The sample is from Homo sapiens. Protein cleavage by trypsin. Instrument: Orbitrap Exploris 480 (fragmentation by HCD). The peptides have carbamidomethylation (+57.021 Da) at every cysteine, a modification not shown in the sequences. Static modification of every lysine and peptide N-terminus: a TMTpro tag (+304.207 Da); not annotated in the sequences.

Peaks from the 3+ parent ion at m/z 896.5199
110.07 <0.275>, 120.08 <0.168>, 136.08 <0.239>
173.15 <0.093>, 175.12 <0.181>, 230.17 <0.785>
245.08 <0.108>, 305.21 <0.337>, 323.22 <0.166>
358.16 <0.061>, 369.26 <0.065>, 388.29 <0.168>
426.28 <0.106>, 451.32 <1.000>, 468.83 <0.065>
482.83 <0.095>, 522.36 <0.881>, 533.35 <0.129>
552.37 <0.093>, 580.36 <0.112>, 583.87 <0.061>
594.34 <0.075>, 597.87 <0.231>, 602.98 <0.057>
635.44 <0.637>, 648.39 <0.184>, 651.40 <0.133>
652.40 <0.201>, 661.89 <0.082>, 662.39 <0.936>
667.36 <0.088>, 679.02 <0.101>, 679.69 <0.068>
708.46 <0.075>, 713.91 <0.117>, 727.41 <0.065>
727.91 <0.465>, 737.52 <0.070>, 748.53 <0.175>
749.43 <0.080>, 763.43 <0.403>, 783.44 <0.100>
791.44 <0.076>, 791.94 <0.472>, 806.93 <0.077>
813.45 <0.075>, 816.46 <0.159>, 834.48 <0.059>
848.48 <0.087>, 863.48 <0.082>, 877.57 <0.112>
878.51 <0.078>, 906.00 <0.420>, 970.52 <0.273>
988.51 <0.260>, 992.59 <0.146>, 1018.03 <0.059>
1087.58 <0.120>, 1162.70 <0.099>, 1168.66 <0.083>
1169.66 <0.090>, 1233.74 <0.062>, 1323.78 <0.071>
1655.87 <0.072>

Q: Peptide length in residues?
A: The peptide has 16 residues.

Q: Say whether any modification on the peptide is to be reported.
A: Negative.

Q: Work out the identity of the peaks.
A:
  451.32 y(1)
  522.36 y(2)
  635.44 y(3)
  748.53 y(4)
  877.57 y(5)
  992.59 y(6)
  1162.70 y(8)
  1233.74 y(9)
  737.52 b(1)
  369.26 b(1)++
  426.28 b(2)++
  482.83 b(3)++
  533.35 b(4)++
  597.87 b(5)++
  1323.78 b(6)
  662.39 b(6)++
  727.91 b(7)++
  763.43 b(8)++
  791.94 b(9)++
  848.48 b(10)++
  906.00 b(11)++
  970.52 b(12)++
  245.08 int DE
  358.16 int LDE
  305.21 cleaved tag

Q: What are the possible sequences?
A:
  KNLTEEMAGLDEIIAK (99%)

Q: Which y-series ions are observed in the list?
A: y1, y2, y3, y4, y5, y6, y8 and y9.

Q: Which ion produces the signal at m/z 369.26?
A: Identity of m/z 369.26: b(1)++ - the first residue (K), charge 2+.

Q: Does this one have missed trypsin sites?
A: 1 (after K1).